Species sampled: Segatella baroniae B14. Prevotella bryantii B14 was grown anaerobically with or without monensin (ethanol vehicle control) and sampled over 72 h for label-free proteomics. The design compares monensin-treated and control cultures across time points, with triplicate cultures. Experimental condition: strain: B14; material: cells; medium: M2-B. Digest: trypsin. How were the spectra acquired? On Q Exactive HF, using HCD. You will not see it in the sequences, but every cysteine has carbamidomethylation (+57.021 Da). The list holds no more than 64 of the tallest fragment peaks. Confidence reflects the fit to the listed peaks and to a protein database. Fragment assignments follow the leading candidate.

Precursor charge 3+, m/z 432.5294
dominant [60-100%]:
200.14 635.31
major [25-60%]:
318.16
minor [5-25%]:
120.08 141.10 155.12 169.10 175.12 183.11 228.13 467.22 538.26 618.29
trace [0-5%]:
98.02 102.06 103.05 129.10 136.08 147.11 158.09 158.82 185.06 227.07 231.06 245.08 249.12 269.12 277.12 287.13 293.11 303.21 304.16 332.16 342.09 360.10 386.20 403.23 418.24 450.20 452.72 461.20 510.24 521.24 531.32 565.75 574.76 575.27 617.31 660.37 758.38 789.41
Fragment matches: 120.08 Imm-F, 531.32 y4, 249.12 a2, 303.21 y2, 660.37 y5, 418.24 y3, 102.06 Imm-E, 386.20 y6-18(2+), 565.75 y9-18(2+), 510.24 y8(2+), 129.10 y1-18, 789.41 y6, 147.11 y1, 452.72 y7(2+), 574.76 y9(2+), 277.12 b2
Top candidate: FEDDEELDRK
Confidence: 90%
Precursor mass error: -1.0 ppm
Share of listed intensity explained: 13%
From protein: Uncharacterized protein (PBR_2062, D8DWM8)
Protein's organism: Segatella baroniae
Neutral mass: 1294.566 Da
Residues whose order the peaks leave open: none